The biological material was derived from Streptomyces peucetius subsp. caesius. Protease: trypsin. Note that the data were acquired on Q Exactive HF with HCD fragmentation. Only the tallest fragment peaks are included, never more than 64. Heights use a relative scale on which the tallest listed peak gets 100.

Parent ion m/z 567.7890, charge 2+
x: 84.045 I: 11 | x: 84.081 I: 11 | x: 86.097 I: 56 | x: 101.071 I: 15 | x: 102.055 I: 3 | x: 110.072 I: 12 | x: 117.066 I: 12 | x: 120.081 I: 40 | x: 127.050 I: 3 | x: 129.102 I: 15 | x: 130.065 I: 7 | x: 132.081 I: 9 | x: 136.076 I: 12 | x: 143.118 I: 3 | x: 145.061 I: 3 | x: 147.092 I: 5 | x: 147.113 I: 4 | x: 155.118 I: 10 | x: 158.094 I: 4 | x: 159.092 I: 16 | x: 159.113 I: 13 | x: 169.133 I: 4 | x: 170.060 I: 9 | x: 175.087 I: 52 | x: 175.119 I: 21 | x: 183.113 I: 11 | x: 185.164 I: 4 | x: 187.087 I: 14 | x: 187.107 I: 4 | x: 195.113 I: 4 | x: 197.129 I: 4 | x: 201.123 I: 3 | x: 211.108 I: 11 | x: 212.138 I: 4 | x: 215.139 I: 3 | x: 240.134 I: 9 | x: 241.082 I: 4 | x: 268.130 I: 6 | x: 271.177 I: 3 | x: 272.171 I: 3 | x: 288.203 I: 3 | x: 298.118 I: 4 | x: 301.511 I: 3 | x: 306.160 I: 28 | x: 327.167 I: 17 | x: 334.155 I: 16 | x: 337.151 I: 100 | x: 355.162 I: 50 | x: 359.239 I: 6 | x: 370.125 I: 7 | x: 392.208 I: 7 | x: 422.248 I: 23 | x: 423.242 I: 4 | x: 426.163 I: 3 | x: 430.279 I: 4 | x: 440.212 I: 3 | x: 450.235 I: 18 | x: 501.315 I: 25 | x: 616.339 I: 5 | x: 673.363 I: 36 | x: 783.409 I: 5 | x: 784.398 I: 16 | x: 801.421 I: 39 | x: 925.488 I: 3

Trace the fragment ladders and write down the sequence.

Precursor m/z = 567.7890, charge = 2+, neutral mass = 1133.563 Da.

Start at 19.018 (water plus a proton) and follow the y series from the C-terminus:
y1 175.119: +156.101 = R
y2 288.203: +113.084 = L/I
y3 359.239: +71.036 = A
y4 430.279: +71.040 = A
y5 501.315: +71.036 = A
y6 616.339: +115.024 = D
y7 673.363: +57.024 = G
y8 801.421: +128.058 = Q
Between the last y ion and the whole peptide (MH+): 333.15 = a mass that would fit F + W

Combined: (333.15 Da)QGDAAALR. These steps give only the mass of each gap. Read L as L or I.

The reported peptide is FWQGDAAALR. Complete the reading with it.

The gap of 333.15 is FW, calculated 333.148.
Peptide mass: 1133.562 Da (calculated).

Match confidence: very strong
Annotated peaks:
- imm(Q-17), 84.045
- imm(L/I), 86.097
- imm(Q), 101.071
- imm(F), 120.081
- y1-17, 158.094
- imm(W), 159.092
- y1, 175.119
- y2-17, 271.177
- y2, 288.203
- a2, 306.160
- b2, 334.155
- y3, 359.239
- y8-18^2, 392.208
- y4, 430.279
- y5, 501.315
- y6, 616.339
- y7, 673.363
- y8-18, 783.409
- y8-17, 784.398
- y8, 801.421